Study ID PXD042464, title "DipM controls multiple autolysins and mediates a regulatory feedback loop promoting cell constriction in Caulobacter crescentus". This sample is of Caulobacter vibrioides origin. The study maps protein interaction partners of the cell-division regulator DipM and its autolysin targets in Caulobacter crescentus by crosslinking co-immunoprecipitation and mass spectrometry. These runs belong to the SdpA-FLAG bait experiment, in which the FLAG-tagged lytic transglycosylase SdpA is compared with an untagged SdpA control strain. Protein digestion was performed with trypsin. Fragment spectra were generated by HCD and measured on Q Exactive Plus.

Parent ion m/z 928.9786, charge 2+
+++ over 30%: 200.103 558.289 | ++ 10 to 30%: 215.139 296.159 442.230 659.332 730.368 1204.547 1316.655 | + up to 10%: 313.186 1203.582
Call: EIAQVLNDMLATPGAEGK
Conf.: probable, 90%
PTMs: none
Elemental formula: C79H133N21O28S
Intensity explained: 96%
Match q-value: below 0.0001
Source protein: Type II secretion pathway protein D (pulD, A0A0H3C3Y1)
Taxon: Caulobacter vibrioides
Residues the ladder does not order: E1-Q4, N7-L10, P13-K18
Annotation:
int(AQ)	200.103
a2	215.139
b3-H2O	296.159
int(IAQ)	313.186
b4	442.230
y6	558.289
y7	659.332
y8	730.368
y12	1203.582
y13	1316.655